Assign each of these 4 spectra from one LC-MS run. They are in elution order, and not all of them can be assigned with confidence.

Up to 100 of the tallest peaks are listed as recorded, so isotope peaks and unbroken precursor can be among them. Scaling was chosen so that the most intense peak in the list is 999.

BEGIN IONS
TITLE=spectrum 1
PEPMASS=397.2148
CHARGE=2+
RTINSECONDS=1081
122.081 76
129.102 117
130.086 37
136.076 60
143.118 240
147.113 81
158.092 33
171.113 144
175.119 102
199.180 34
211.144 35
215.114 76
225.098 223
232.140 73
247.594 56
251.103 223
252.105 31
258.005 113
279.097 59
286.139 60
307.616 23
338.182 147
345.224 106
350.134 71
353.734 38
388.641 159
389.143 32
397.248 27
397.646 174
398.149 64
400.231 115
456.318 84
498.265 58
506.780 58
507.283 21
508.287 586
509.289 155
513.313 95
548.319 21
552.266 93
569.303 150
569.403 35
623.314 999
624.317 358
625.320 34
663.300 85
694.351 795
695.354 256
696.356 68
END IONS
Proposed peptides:
- VADYIGR	0.98
Annotated peaks: immonium Y (136.076), a2 (143.118), y1-NH3 (158.092), b2 (171.113), y1 (175.119), y2-NH3 (215.114), y2 (232.140), int(DY-CO) (251.103), int(DY-CO) isotope (252.105), int(DY) (279.097), b3 (286.139), y3 (345.224), int(ADY) (350.134), y4 (508.287), y4 isotope (509.289), y5 (623.314), y5 isotope (624.317), y5 2nd isotope (625.320), y6 (694.351), y6 isotope (695.354), y6 2nd isotope (696.356)
Probable co-eluting peptide: SHIPIVK/2 at m/z 397.25, with y1 (147.113), b2 (225.098), b3 (338.182), y4 (456.318), b5 (548.319), y5 (569.403)

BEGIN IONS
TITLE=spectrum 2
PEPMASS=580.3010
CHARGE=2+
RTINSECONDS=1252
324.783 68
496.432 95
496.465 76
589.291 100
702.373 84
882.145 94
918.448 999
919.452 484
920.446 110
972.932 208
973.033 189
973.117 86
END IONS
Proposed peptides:
- LQSELADVER	0.90
Annotated peaks: y5 (589.291), y6 (702.373), y8 (918.448), y8 isotope (919.452)

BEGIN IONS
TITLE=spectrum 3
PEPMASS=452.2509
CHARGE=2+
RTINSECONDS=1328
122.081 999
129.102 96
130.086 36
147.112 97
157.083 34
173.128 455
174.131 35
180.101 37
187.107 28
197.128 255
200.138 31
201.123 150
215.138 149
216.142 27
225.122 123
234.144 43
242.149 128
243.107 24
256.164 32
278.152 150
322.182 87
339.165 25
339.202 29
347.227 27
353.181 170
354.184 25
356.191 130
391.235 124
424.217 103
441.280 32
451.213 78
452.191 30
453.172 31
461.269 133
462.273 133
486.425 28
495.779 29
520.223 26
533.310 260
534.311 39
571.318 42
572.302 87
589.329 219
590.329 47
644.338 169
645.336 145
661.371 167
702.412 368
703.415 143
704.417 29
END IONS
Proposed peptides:
- ELQAALMK	0.95
Annotated peaks: y1-H2O (129.102), y1-NH3 (130.086), y1 (147.112), a2 (215.138), a2 isotope (216.142), b2-H2O (225.122), int(AAL) (256.164), y2 (278.152), b3-H2O (353.181), b3-H2O isotope (354.184), y3 (391.235), b4-H2O (424.217), y5 (533.310), y5 isotope (534.311), y6-NH3 (644.338), y6-NH3 isotope (645.336), y6 (661.371)

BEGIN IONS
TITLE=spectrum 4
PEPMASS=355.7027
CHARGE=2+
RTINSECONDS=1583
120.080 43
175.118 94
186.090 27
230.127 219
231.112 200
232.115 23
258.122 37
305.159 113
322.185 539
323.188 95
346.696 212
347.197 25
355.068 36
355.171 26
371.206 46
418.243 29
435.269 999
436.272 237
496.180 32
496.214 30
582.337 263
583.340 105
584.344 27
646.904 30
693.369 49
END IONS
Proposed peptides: no reliable match

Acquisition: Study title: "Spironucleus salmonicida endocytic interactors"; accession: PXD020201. Source organism: Spironucleus salmonicida. Conditions of this sample: extract: native anti-HA co-immunoprecipitation eluate. Digestion protease: trypsin. Data were collected on Orbitrap Fusion Lumos.